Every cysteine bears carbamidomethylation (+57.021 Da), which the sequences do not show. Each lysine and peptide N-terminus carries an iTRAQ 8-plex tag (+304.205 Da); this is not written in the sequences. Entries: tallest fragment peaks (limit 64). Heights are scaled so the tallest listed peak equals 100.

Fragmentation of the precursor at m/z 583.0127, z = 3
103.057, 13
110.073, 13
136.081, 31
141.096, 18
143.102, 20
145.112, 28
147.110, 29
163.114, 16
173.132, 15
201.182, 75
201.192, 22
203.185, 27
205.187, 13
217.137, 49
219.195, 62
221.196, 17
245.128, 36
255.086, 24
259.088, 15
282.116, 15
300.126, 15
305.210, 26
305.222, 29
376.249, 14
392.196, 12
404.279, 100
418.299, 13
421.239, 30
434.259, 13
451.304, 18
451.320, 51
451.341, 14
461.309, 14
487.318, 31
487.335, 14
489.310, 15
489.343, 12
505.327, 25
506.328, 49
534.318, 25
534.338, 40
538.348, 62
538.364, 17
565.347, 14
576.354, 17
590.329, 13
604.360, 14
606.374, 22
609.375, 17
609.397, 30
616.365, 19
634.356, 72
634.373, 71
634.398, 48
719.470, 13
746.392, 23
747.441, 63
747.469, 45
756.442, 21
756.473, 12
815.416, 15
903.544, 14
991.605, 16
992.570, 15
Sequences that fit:
  VTELPFFASK [0.99]
PTMs: only the fixed ones; Elemental formula: C69[13C]14H131N17[15N]2O21; Calculated monoisotopic mass: 1746.0177 Da; Bond coverage: 8 of 9; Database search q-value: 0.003; Specificity: one end was not made by the enzyme
Fragment assignments:
103.057, 13 [n/a]
110.073, 13 [n/a]
136.081, 31 [n/a]
141.096, 18 [n/a]
143.102, 20 [n/a]
145.112, 28 [n/a]
147.110, 29 [n/a]
163.114, 16 [n/a]
173.132, 15 [n/a]
201.182, 75 [n/a]
201.192, 22 [n/a]
203.185, 27 [n/a]
205.187, 13 [n/a]
217.137, 49 [n/a]
219.195, 62 [n/a]
221.196, 17 [n/a]
245.128, 36 [n/a]
255.086, 24 [n/a]
259.088, 15 [n/a]
282.116, 15 [n/a]
300.126, 15 [n/a]
305.210, 26 [tag ion]
305.222, 29 [n/a]
376.249, 14 [n/a]
392.196, 12 [PFF internal]
404.279, 100 [b1+]
418.299, 13 [n/a]
421.239, 30 [n/a]
434.259, 13 [n/a]
451.304, 18 [n/a]
451.320, 51 [y1+]
451.341, 14 [n/a]
461.309, 14 [n/a]
487.318, 31 [b2-H2O+]
487.335, 14 [n/a]
489.310, 15 [n/a]
489.343, 12 [n/a]
505.327, 25 [b2+]
506.328, 49 [n/a]
534.318, 25 [n/a]
534.338, 40 [n/a]
538.348, 62 [y2+]
538.364, 17 [n/a]
565.347, 14 [n/a]
576.354, 17 [n/a]
590.329, 13 [n/a]
604.360, 14 [n/a]
606.374, 22 [a3+]
609.375, 17 [n/a]
609.397, 30 [y3+]
616.365, 19 [b3-H2O+]
634.356, 72 [n/a]
634.373, 71 [b3+]
634.398, 48 [n/a]
719.470, 13 [n/a]
746.392, 23 [n/a]
747.441, 63 [n/a]
747.469, 45 [b4+]
756.442, 21 [y4+]
756.473, 12 [n/a]
815.416, 15 [n/a]
903.544, 14 [n/a]
991.605, 16 [n/a]
992.570, 15 [n/a]

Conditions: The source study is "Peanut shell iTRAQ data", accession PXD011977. The sample was taken from Arachis hypogaea. Experimental condition: run type: fraction series; material: shell; extract: high-pH reversed-phase peptide fraction; itraq channels: mixed treatment conditions. Protease: trypsin. Note that the instrument was TripleTOF 5600.